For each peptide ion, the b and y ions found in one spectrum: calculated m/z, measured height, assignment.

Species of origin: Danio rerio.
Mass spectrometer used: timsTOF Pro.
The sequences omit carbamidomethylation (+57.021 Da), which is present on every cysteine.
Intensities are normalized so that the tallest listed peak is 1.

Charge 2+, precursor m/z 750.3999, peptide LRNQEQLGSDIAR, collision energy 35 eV
| 359.240 | 1.00 | y3+,
| 474.267 | 0.33 | y4+,
| 512.294 | 0.09 | b4+,
| 618.321 | 0.37 | y6+,
| 641.337 | 0.30 | b5+,
| 731.405 | 0.26 | y7+,
| 769.395 | 0.27 | b6+,
| 859.463 | 0.44 | y8+,
| 939.501 | 0.23 | b8+,
| 988.506 | 0.31 | y9+,
| 1116.564 | 0.54 | y10+,
| 1141.560 | 0.32 | b10+,
| 1230.607 | 0.24 | y11+

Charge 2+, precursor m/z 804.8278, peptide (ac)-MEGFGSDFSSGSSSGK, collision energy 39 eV
| 291.166 | 0.34 | y3+,
| 303.101 | 0.25 | b2+,
| 360.122 | 1.00 | b3+,
| 378.198 | 0.46 | y4+,
| 465.230 | 0.10 | y5+,
| 507.191 | 0.46 | b4+,
| 522.252 | 0.41 | y6+,
| 564.212 | 0.24 | b5+,
| 609.284 | 0.22 | y7+,
| 651.244 | 0.15 | b6+,
| 696.316 | 0.49 | y8+,
| 766.271 | 0.10 | b7+,
| 843.384 | 0.59 | y9+,
| 913.340 | 0.05 | b8+,
| 958.411 | 0.17 | y10+,
| 1045.443 | 0.14 | y11+,
| 1102.465 | 0.19 | y12+,
| 1249.533 | 0.06 | y13+,
| 1306.555 | 0.04 | y14+

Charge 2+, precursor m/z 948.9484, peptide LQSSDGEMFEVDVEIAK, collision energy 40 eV
| 242.150 | 0.37 | b2+,
| 329.182 | 0.26 | b3+,
| 331.234 | 0.60 | y3+,
| 416.214 | 0.63 | b4+,
| 460.277 | 0.40 | y4+,
| 531.241 | 0.89 | b5+,
| 559.345 | 0.55 | y5+,
| 588.262 | 0.64 | b6+,
| 674.372 | 0.79 | y6+,
| 717.305 | 0.67 | b7+,
| 773.440 | 0.35 | y7+,
| 848.345 | 1.00 | b8+,
| 902.483 | 0.52 | y8+,
| 995.414 | 0.60 | b9+,
| 1049.551 | 0.25 | y9+,
| 1124.456 | 0.24 | b10+,
| 1180.592 | 0.37 | y10+,
| 1223.525 | 0.39 | b11+,
| 1309.634 | 0.26 | y11+,
| 1366.656 | 0.31 | y12+,
| 1655.747 | 0.15 | y15+

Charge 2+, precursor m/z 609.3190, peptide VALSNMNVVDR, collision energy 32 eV
| 284.197 | 0.43 | b3+,
| 290.146 | 0.36 | y2+,
| 371.229 | 0.14 | b4+,
| 389.214 | 0.32 | y3+,
| 485.272 | 0.26 | b5+,
| 488.283 | 0.29 | y4+,
| 602.326 | 0.41 | y5+,
| 616.312 | 0.73 | b6+,
| 730.355 | 0.06 | b7+,
| 733.366 | 0.85 | y6+,
| 847.409 | 0.39 | y7+,
| 934.441 | 1.00 | y8+,
| 1047.525 | 0.31 | y9+,
| 1118.562 | 0.08 | y10+

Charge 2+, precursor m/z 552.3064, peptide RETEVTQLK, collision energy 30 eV
| 260.197 | 0.48 | y2+,
| 286.151 | 0.52 | b2+,
| 387.199 | 0.54 | b3+,
| 388.255 | 0.33 | y3+,
| 489.303 | 0.66 | y4+,
| 516.241 | 0.61 | b4+,
| 588.372 | 0.54 | y5+,
| 615.310 | 0.53 | b5+,
| 716.357 | 1.00 | b6+,
| 818.462 | 0.27 | y7+,
| 844.416 | 0.56 | b7+,
| 947.504 | 0.68 | y8+,
| 957.500 | 0.28 | b8+

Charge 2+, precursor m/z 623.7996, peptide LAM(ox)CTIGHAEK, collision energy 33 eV
| 276.155 | 0.24 | y2+,
| 332.164 | 0.18 | b3+,
| 347.193 | 1.00 | y3+,
| 484.251 | 0.47 | y4+,
| 492.194 | 0.19 | b4+,
| 541.273 | 0.45 | y5+,
| 593.242 | 0.24 | b5+,
| 654.357 | 0.06 | y6+,
| 706.326 | 0.40 | b6+,
| 755.405 | 0.25 | y7+,
| 763.348 | 0.26 | b7+,
| 900.407 | 0.05 | b8+,
| 915.435 | 0.11 | y8+,
| 971.444 | 0.06 | b9+,
| 1062.471 | 0.24 | y9+,
| 1100.486 | 0.10 | b10+,
| 1133.508 | 0.11 | y10+